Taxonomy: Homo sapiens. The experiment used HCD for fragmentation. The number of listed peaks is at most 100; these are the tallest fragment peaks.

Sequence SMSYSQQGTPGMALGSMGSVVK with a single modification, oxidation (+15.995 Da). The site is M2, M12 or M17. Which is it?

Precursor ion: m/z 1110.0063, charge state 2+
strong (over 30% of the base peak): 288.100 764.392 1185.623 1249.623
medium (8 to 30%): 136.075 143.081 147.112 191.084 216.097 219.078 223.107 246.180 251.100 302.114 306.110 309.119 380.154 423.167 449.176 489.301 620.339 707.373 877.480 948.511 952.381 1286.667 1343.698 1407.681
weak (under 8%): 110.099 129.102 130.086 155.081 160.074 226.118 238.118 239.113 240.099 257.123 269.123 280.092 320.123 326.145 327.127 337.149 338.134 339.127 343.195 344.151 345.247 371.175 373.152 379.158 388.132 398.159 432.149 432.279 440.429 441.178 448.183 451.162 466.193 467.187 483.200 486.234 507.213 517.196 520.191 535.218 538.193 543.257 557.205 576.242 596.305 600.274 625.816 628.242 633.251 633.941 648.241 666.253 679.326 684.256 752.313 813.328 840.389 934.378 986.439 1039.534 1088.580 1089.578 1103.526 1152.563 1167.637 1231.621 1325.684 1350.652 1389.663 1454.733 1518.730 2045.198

Result: site M12, SMSYSQQGTPGM(+15.99)ALGSMGSVVK. y7+ at 707.373, y8+ at 764.392 and y10+ at 948.511 can be explained by M12 but not by M17. Ion evidence (b2+ at 219.078, y13+ at 1249.623 and y15+ at 1407.681) fits M12, not M2.

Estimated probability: 0.99
Peaks accounted for: 129.102 [y1-H2O+]; 130.086 [y1-NH3+]; 136.075 [imm. Y]; 147.112 [y1+]; 155.081 [internal PG]; 191.084 [a2+]; 216.097 [internal SQ]; 219.078 [b2+]; 223.107 [internal SY-CO]; 246.180 [y2+]; 251.100 [internal SY]; 257.123 [internal QQ]; 288.100 [b3-H2O+]; 302.114 [internal PGM(+15.99)]; 306.110 [b3+]; 320.123 [internal SYS-H2O]; 326.145 [internal SQQ-H2O]; 338.134 [internal SYS]; 343.195 [internal GSVV]; 344.151 [internal SQQ]; 345.247 [y3+]; 373.152 [internal PGM(+15.99)A]; 379.158 [internal YSQ]; 432.279 [y4+]; 451.162 [b4-H2O+]; 466.193 [internal SYSQ]; 486.234 [internal PGM(+15.99)AL]; 489.301 [y5+]; 507.213 [internal YSQQ]; 538.193 [b5-H2O+]; 543.257 [internal PGM(+15.99)ALG]; 620.339 [y6+]; 666.253 [b6-H2O+]; 684.256 [b6+]; 707.373 [y7+]; 764.392 [y8+]; 877.480 [y9+]; 948.511 [y10+]; 952.381 [b9-H2O+]; 1152.563 [y12+]; 1185.623 [y13-CH4SO+]; 1231.621 [y13-H2O+]; 1249.623 [y13+]; 1286.667 [y14-CH4SO+]; 1343.698 [y15-CH4SO+]; 1350.652 [y14+]; 1389.663 [y15-H2O+]; 1407.681 [y15+]; 1518.730 [y16-NH3+]